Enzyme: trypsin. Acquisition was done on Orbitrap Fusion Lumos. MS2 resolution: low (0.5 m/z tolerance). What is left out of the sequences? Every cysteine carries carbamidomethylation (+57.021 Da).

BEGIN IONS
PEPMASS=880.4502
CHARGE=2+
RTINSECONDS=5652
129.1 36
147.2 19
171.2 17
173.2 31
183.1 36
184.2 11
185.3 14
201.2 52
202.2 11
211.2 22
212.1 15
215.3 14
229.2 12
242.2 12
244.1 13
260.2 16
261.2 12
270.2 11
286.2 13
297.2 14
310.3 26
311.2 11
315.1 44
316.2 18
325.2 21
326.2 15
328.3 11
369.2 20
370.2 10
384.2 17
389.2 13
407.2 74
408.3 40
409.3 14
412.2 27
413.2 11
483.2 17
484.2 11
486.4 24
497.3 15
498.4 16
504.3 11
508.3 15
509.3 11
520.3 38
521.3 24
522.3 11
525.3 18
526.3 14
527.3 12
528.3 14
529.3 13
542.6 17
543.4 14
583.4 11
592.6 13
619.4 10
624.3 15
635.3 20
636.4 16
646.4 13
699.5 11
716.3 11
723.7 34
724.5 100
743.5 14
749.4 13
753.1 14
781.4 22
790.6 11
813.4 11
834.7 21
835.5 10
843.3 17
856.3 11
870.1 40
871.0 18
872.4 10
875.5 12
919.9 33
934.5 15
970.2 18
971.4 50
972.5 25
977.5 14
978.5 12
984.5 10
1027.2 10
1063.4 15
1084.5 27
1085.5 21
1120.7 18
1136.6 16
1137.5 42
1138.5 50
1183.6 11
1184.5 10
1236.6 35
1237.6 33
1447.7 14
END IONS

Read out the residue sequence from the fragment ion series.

Precursor (2+) at m/z 880.4502: neutral mass 1758.886 Da.

y series, C-terminal end first, starting from the mass of water plus a proton (19.018):
y1 147.2: +128.2 = K/Q
y2 310.3: +163.1 = Y
y3 407.2: +96.9 = P
y4 520.3: +113.1 = L/I
y5 635.3: +115.0 = D
y? 1136.6: +501.3 = a stretch of undetermined residues
Remaining mass between the last y ion and MH+: 623.3 = a stretch of undetermined residues

Here is the b series, read from the N-terminus and starting from a proton (1.007):
b2 201.2: +200.2 = a mass that would fit A + E, or L/I + S, or T + V
b3 315.1: +113.9 = N
b4 412.2: +97.1 = P
b5 525.3: +113.1 = L/I
b6 624.3: +99.0 = V

Combined: {200.2}NPLV{501.3}DLPY(K/Q). These steps give only the mass of each gap. Read L as L or I.

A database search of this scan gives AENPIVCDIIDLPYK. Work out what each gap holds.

Gap 200.2 -> AE (200.080)
Gap 501.3 -> C[Carbamidomethyl]DII (501.226)
Whole peptide: calculated 1758.886 Da, measured 1758.886.

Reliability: 99%
Explained peaks:
- y3, 407.2
- b2, 201.2
- b3, 315.1
- y4, 520.3
- y1-H2O, 129.1
- b2-H2O, 183.1
- y12++, 723.7
- a2, 173.2
- b4, 412.2
- y2, 310.3
- y5, 635.3
- y1, 147.2
- b5, 525.3
- a4, 384.2
- y9, 1136.6
- a5, 497.3
- b5-NH3, 508.3
- b6, 624.3
- b3-H2O, 297.2
- y3-H2O, 389.2
- a9, 984.5